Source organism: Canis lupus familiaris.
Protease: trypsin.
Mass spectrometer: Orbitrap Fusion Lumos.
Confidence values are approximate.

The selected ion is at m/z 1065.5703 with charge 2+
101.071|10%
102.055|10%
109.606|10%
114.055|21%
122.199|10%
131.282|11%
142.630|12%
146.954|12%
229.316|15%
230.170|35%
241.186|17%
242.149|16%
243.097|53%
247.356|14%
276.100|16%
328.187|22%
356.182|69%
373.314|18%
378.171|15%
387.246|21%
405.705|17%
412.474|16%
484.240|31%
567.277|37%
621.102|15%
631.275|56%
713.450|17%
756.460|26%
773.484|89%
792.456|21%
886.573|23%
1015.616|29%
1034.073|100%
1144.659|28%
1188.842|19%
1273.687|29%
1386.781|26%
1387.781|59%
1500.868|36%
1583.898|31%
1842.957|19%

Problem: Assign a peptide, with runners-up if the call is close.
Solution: [Acetyl]-AELQM[Oxidation]LLEEEIPSGK[TMT6plex]R
Certainty: very strong

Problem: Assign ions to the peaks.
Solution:
773.48  y_5
356.18  b_3
631.28  b_5
243.10  b_2
567.28  b_5-CH4SO
230.17  cleaved tag
484.24  b_4
1015.62  y_7
1273.69  y_9
1144.66  y_8
1386.78  y_10
756.46  y_5-NH3
886.57  y_6
328.19  a_3
114.06  b_1
276.10  int(QM[Oxidation])
242.15  int(LQ)
101.07  Imm-Q
102.06  Imm-E